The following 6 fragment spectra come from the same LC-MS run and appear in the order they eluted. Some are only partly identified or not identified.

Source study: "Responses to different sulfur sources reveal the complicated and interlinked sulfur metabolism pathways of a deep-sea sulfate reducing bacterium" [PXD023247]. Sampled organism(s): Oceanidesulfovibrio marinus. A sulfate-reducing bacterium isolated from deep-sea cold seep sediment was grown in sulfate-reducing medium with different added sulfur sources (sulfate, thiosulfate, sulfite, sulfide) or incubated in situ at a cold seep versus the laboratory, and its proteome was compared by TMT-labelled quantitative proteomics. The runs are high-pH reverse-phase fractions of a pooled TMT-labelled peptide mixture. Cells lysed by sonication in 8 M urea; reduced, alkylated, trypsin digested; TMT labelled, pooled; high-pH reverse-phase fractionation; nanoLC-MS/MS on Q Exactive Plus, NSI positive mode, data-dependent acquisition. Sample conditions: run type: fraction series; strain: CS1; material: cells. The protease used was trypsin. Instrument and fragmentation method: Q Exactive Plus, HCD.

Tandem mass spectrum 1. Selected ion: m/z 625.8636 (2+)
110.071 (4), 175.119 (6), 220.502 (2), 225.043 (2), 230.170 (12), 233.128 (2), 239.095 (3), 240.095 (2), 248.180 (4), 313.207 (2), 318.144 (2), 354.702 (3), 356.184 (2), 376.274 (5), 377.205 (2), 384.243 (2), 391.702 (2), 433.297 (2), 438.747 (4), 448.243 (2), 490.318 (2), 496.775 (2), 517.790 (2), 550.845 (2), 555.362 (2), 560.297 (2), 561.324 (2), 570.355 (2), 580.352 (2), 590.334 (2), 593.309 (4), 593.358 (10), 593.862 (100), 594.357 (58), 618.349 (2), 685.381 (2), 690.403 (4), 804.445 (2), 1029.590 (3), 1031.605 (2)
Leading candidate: (tmt)-M(ox)AIEAGGK(tmt) - probable
PTMs: a TMT 6/10/11-plex tag on the N-terminus, oxidation on M1 and a TMT 6/10/11-plex tag on K8
Precursor mass error: +1.6 ppm
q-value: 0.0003
Order taken from the database: E4-A5
Fragment matches:
tag ion	230.170
y1	376.274
b1	377.205
b2-64	384.243
y2	433.297
b2	448.243
y3	490.318
b3	561.324
precursor-64(2+)	593.862
y5	690.403

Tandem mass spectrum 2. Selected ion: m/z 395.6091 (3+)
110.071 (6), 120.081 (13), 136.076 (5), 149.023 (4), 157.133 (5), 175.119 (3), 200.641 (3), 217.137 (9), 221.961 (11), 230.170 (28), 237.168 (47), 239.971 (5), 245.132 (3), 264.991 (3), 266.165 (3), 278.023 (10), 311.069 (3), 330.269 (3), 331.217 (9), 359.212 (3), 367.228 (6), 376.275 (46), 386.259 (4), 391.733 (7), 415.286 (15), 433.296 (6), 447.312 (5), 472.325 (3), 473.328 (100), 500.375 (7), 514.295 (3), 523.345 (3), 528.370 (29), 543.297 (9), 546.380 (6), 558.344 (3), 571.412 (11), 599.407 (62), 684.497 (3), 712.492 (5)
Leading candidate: K(tmt)GIAIPK(tmt) - favoured
Fragment matches:
tag ion	230.170
y2(2+)	237.168
a1	330.269
y1	376.275
b2	415.286
y2	473.328
a3	500.375
b3	528.370
a4	571.412
b4	599.407
a5	684.497
b5	712.492

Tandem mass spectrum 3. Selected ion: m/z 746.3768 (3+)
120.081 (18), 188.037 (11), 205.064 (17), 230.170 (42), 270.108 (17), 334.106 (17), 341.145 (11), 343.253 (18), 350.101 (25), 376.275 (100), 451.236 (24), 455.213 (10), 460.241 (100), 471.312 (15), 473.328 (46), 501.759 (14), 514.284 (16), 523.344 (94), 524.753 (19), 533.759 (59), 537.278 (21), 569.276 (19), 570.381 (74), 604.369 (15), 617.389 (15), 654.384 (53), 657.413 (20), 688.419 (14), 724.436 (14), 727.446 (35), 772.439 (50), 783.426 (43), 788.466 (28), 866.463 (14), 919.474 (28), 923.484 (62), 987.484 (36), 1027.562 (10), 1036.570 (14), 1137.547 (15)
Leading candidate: (tmt)-IAGVSDMM(diox)ALGM(ox)EMFK(tmt) - uncertain; alternatively (tmt)-IAGVSDM(diox)MALGM(ox)EMFK(tmt) - uncertain
These differ only in where the modification sits.
Fragment matches (top candidate):
F immonium	120.081
internal GM(ox)	205.064
tag ion	230.170
internal SDM	334.106
b1	343.253
y1	376.275
b3	471.312
y2	523.344
b4	570.381
y3	654.384
b5	657.413
b6	772.439
y4	783.426
y5-64	866.463
y6-64	923.484
y6	987.484
y7-64	1036.570
b9	1137.547

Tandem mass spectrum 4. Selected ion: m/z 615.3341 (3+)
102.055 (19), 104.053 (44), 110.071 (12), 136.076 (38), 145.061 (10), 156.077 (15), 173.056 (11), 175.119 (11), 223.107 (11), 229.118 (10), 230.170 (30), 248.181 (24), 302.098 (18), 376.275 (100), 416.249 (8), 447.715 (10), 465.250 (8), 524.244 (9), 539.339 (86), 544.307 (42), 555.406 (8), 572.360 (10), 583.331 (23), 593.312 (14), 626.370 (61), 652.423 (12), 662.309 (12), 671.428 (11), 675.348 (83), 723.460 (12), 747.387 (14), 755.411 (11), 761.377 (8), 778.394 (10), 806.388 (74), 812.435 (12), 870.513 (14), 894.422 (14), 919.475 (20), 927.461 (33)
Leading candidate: (tmt)-LAASVLDGTYVGEYR via the M+1 peak - uncertain
Fragment matches:
E immonium	102.055
Y immonium	136.076
y1	175.119
tag ion	230.170
y4	524.244
b4	572.360
b5	671.428

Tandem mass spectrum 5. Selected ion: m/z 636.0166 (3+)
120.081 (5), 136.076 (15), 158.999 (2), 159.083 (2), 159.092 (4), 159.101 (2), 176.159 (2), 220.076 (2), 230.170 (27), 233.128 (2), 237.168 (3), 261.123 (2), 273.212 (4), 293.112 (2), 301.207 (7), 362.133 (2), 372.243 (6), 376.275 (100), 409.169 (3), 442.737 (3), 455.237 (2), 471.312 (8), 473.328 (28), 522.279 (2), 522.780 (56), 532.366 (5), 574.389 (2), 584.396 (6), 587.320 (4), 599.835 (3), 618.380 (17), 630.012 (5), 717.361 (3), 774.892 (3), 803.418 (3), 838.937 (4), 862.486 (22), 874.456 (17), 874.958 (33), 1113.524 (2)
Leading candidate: unknown

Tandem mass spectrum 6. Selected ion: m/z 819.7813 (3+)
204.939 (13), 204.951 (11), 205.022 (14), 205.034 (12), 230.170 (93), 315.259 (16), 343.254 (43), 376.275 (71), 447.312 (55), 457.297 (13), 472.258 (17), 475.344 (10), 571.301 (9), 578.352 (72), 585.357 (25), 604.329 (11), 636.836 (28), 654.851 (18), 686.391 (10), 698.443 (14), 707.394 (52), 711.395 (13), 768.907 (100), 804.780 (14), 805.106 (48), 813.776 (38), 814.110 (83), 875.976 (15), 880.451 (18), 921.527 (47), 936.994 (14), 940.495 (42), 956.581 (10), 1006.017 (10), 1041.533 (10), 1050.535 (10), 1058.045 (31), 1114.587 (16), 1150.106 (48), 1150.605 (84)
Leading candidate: (tmt)-LNQIGTVTETLDTIEMAK(tmt) with a sodium ion in place of a proton (+21.982 Da); the site is not settled - probable
Fragment matches:
tag ion	230.170
a1	315.259
b1	343.254
y1	376.275
y2	447.312
b2	457.297
y3	578.352
b3	585.357
b4	698.443
y4	707.394
precursor-18(3+)	813.776
precursor-17(3+)	814.110
y14(2+)	880.451
y6	921.527
y15(2+)	936.994
y17(2+)	1058.045